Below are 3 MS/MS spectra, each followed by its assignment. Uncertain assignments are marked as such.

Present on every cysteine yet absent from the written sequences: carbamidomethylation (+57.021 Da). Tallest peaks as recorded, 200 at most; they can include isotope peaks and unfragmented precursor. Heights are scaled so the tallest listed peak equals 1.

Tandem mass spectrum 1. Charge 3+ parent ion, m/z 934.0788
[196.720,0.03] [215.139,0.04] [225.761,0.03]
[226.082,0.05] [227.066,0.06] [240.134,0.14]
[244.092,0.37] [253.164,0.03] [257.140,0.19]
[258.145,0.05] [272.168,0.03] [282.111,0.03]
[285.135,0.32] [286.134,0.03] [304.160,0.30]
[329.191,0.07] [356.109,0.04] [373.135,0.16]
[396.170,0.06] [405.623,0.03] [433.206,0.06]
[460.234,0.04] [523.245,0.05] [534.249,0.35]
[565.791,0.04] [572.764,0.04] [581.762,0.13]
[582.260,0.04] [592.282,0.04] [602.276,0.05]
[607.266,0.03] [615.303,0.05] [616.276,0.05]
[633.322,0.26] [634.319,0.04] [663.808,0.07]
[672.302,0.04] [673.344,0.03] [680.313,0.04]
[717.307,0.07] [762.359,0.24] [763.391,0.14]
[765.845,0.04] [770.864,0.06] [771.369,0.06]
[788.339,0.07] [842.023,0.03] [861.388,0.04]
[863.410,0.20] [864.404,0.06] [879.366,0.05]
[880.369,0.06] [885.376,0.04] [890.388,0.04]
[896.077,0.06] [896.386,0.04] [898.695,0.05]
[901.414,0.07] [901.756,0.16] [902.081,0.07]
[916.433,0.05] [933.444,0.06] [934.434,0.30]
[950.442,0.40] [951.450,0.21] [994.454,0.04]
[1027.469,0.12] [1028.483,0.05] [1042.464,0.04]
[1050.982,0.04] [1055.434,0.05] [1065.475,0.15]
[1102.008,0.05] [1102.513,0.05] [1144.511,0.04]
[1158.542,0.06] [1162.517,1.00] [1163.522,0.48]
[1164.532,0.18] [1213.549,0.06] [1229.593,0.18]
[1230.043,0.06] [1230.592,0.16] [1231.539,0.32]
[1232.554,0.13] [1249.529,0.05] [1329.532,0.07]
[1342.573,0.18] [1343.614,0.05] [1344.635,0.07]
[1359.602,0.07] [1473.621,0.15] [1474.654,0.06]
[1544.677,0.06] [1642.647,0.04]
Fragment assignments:
1162.52	y10
1163.52	y10 13C
950.44	y8
244.09	b2
534.25	y4
1231.54	y11-H3PO4
304.16	y2
633.32	y5
762.36	y6
951.45	y8 13C
863.41	y7
1164.53	y10 13C2
1229.59	b11
901.76	precursor-H3PO4³⁺ 13C
373.14	b3
1230.59	b11 13C
1473.62	y13-H3PO4
1065.48	y9
240.13	internal-EK-H2O
1232.55	y11-H3PO4 13C
581.76	y10²⁺
1027.47	b9-H2O
717.31	b6
788.34	b7
663.81	b12-NH3²⁺
1329.53	y11
1344.64	b12 13C
902.08	precursor-H3PO4³⁺ 13C2
1359.60	y12-H3PO4
901.41	precursor-H3PO4³⁺
771.37	b14-H3PO4²⁺ 13C
433.21	y3
1158.54	b10
227.07	b2-NH3
864.40	y7 13C
1544.68	y14-H3PO4
770.86	b14-H3PO4²⁺
916.43	b8
1343.61	b12
615.30	b11²⁺
226.08	b2-H2O
1028.48	b9-H2O 13C
258.15	internal-EK
602.28	b5
523.25	b9²⁺
356.11	b3-NH3
1042.46	y18²⁺
1144.51	y10-H2O
1642.65	y14
582.26	y10²⁺ 13C
634.32	y5 13C
572.76	y10-H2O²⁺
1050.98	y19-H3PO4²⁺
680.31	y12-H3PO4²⁺
What it could be:
  DQEKTDAKEIANQS(ph)PDSTEVTEER [99%]
PTMs: phosphorylation on S14
Elemental formula: C109H179N32O52P
Calculated monoisotopic mass: 2799.2084 Da
Cleavages seen: 20 of 23

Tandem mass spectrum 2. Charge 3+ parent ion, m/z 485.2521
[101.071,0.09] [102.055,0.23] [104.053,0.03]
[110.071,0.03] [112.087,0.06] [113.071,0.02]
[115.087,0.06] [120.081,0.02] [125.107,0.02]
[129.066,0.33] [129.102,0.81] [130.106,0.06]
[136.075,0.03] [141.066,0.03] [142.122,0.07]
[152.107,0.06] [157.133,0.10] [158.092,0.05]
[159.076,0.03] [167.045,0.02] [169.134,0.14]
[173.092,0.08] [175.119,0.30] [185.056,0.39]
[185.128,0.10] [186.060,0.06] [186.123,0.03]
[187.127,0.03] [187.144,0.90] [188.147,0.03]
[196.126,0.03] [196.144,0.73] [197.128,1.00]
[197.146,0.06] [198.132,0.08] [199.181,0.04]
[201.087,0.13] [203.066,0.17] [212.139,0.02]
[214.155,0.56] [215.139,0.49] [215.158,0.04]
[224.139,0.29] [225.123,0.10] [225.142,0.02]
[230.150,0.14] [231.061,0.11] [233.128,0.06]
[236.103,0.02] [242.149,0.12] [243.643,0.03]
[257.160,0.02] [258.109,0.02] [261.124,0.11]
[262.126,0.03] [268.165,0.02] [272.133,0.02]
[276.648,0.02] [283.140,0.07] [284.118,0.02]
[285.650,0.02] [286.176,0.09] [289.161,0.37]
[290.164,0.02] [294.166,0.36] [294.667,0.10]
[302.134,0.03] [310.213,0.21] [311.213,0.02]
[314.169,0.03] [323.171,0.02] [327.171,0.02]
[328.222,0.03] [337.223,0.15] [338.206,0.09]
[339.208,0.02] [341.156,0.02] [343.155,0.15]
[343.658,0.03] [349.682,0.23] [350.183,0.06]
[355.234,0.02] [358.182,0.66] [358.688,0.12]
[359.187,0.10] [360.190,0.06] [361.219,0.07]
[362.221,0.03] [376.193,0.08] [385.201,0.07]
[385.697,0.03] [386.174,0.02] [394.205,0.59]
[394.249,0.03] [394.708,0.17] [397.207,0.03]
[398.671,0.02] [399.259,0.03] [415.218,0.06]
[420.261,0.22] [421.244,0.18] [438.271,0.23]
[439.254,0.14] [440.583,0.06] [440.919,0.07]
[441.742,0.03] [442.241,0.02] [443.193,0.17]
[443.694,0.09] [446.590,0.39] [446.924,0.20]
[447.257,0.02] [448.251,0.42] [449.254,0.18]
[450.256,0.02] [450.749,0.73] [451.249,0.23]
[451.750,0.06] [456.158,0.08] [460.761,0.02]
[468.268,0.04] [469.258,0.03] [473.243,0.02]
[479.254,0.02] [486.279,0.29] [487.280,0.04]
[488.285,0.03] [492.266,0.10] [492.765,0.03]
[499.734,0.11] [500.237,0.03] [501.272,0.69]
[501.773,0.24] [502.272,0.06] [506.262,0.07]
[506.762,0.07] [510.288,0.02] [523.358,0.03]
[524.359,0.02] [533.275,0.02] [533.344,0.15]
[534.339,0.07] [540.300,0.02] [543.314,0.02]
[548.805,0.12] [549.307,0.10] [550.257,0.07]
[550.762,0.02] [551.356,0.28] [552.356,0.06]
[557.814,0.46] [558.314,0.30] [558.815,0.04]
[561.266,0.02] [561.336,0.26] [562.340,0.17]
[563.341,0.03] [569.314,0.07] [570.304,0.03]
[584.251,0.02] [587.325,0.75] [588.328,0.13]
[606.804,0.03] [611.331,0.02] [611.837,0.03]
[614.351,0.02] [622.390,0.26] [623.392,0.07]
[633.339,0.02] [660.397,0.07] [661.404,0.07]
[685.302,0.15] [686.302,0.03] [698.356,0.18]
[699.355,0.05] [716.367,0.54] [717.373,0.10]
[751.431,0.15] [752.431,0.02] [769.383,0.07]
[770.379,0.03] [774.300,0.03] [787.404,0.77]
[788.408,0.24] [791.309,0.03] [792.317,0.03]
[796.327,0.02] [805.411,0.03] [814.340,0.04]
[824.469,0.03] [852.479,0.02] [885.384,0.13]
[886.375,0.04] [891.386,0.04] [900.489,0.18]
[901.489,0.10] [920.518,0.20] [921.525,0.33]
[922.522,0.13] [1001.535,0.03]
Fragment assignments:
197.13	internal-LT-H2O
187.14	internal-LT-CO
787.40	y7-H3PO4
587.33	y5-H3PO4
450.75	y8-H3PO4²⁺
501.27	y9-H3PO4²⁺
358.18	y3-H3PO4
394.21	y7-H3PO4²⁺
214.16	a2
716.37	y6-H3PO4
215.14	internal-LT
557.81	y10-H3PO4²⁺
289.16	y2
294.17	y5-H3PO4²⁺
558.31	y10-H3PO4²⁺ 13C
175.12	y1
224.14	b2-H2O
551.36	b5-H2O
622.39	b6-H2O
788.41	y7-H3PO4 13C
501.77	y9-H3PO4²⁺ 13C
451.25	y8-H3PO4²⁺ 13C
102.06	imm. E
438.27	b4-H2O
310.21	internal-ILT-H2O
900.49	y8-H3PO4
443.19	y7²⁺
394.71	y7-H3PO4²⁺ 13C
343.16	y5²⁺
337.22	b3-H2O
685.30	y5
751.43	b7-H2O
230.15	internal-TK
439.25	b4-NH3
885.38	y7
201.09	internal-AE
588.33	y5-H3PO4 13C
242.15	b2
499.73	y8²⁺
901.49	y8-H3PO4 13C
225.12	b2-NH3
717.37	y6-H3PO4 13C
185.13	internal-LA
294.67	y5-H3PO4²⁺ 13C
157.13	internal-LA-CO
359.19	internal-ETK
101.07	a1
443.69	y7²⁺ 13C
338.21	b3-NH3
286.18	internal-TLA
456.16	y3
173.09	internal-AE-CO
198.13	internal-LT-H2O 13C
623.39	b6-H2O 13C
550.26	y9²⁺
451.75	y8-H3PO4²⁺ 13C2
112.09	imm. R-NH3
502.27	y9-H3PO4²⁺ 13C2
415.22	internal-TLAE
552.36	b5-H2O 13C
158.09	y1-NH3
215.16	a2 13C
558.82	y10-H3PO4²⁺ 13C2
814.34	y6
886.38	y7 13C
399.26	internal-LTLA
188.15	internal-LT-CO 13C
328.22	internal-ILT
343.66	y5²⁺ 13C
243.64	y4-H3PO4²⁺
606.80	y10²⁺
302.13	internal-AET
686.30	y5 13C
500.24	y8²⁺ 13C
1001.54	y9-H3PO4
314.17	internal-LAE
584.25	y4
355.23	b3
272.13	y2-NH3
752.43	b7-H2O 13C
796.33	y6-H2O
284.12	y4-NH3²⁺
398.67	y6-H2O²⁺
614.35	y11-H3PO4²⁺
290.16	y2 13C
852.48	b8-H2O
339.21	b3-NH3 13C
311.21	internal-ILT-H2O 13C
550.76	y9²⁺ 13C
268.17	internal-TLA-H2O
225.14	b2-H2O 13C
212.14	internal-TK-H2O
What it could be:
  QILTLAETKS(ph)NR [98%]
PTMs: phosphorylation on S10
Elemental formula: C58H105N18O23P
Calculated monoisotopic mass: 1452.7338 Da
Cleavages seen: 10 of 11

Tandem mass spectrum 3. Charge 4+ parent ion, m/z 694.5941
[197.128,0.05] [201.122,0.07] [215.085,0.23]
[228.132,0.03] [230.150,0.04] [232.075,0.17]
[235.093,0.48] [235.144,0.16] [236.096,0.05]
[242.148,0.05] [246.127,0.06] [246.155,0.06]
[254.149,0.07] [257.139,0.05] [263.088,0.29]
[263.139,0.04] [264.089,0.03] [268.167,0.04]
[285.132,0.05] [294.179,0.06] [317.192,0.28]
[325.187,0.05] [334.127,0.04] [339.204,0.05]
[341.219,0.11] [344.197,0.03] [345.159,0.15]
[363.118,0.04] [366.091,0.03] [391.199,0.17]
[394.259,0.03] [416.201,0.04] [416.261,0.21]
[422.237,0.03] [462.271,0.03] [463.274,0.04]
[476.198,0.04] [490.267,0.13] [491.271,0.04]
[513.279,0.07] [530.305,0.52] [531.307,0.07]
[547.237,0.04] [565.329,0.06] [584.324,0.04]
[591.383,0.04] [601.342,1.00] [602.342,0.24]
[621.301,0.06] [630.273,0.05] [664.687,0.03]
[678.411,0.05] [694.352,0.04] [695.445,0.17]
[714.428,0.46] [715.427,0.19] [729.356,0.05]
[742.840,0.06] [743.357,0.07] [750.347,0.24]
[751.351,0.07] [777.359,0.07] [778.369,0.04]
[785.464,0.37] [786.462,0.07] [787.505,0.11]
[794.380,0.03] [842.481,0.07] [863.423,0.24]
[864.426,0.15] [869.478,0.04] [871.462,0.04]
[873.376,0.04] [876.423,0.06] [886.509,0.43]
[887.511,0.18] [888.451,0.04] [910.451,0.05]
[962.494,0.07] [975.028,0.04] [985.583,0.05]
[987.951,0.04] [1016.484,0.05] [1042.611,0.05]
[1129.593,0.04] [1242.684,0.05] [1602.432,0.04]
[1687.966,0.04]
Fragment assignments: no assignments
What it could be: none found

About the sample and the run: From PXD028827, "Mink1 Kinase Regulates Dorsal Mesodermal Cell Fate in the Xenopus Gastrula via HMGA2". Taxonomy: Xenopus tropicalis. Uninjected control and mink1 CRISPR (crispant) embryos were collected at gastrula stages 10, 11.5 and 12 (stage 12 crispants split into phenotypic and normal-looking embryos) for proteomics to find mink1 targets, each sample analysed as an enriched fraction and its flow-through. Spectrometer: LTQ Orbitrap Elite.